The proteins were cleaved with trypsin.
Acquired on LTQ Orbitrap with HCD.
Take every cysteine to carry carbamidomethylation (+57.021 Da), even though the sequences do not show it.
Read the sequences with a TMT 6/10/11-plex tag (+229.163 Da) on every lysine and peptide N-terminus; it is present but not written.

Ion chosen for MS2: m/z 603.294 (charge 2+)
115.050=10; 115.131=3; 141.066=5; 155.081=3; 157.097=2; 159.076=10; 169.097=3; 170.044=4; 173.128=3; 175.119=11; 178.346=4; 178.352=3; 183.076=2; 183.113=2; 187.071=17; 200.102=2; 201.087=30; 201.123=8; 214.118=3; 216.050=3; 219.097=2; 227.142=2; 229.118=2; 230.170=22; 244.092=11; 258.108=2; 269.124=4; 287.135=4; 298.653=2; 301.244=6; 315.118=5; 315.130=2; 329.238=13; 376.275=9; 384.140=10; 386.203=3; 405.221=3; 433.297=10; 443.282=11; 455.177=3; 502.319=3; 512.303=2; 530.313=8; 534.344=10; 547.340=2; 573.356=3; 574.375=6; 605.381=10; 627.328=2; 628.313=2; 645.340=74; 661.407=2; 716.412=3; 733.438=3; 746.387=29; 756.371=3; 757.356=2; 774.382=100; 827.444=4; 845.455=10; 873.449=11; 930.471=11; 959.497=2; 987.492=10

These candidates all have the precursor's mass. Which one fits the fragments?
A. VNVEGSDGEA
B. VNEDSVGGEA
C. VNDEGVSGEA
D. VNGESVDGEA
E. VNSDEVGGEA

The answer is E.

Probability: 99%
Annotation: 115.05 -> int(GG) | 157.10 -> int(VG) | 159.08 -> int(GE-CO) | 187.07 -> int(GE) | 201.09 -> y2-H2O | 201.12 -> int(EV-CO) | 214.12 -> int(VGG) | 219.10 -> y2 | 229.12 -> int(EV) | 230.17 -> cleaved tag | 244.09 -> int(GGE) | 258.11 -> y3-H2O | 301.24 -> a1 | 315.13 -> y4-H2O | 329.24 -> b1 | 443.28 -> b2 | 502.32 -> a3 | 512.30 -> b3-H2O | 530.31 -> b3 | 627.33 -> b4-H2O | 628.31 -> b4-NH3 | 645.34 -> b4 | 746.39 -> a5 | 756.37 -> b5-H2O | 757.36 -> b5-NH3 | 774.38 -> b5 | 845.46 -> a6 | 873.45 -> b6 | 930.47 -> b7 | 959.50 -> a8 | 987.49 -> b8